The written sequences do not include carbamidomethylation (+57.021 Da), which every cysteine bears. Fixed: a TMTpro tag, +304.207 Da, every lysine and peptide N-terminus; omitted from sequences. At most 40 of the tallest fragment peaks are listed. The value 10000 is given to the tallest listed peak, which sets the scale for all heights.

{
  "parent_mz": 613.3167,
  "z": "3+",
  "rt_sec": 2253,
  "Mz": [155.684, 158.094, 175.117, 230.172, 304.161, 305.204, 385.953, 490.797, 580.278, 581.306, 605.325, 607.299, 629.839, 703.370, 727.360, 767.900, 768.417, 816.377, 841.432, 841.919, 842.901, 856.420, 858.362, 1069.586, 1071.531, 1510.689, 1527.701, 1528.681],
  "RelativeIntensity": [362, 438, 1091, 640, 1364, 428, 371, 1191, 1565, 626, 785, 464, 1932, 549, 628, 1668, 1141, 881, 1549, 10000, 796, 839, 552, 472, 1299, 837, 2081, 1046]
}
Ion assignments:
- 158.094: y(1)-NH3
- 175.117: y(1)
- 304.161: y(2)
- 490.797: b(3)++
- 580.278: y(4)
- 629.839: b(5)++
- 703.370: b(6)++
- 767.900: b(7)++
- 858.362: y(6)
Call: QKDYDFEER
Probability: 0.99
PTMs: only the fixed ones | Elemental formula: C69[13C]14H126N16[15N]4O26 | Error: -12.0 ppm | Protein: Zinc finger matrin-type protein 2 (ZMAT2, Q96NC0) | Species: Homo sapiens

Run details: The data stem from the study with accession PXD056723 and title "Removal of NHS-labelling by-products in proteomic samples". The study's record names Homo sapiens and Bos taurus. Sample details: strain: Expi293; material: cell line tryptic peptides; treatment: Tris quench. The digest was prepared with trypsin. Instrument: Orbitrap Ascend, HCD.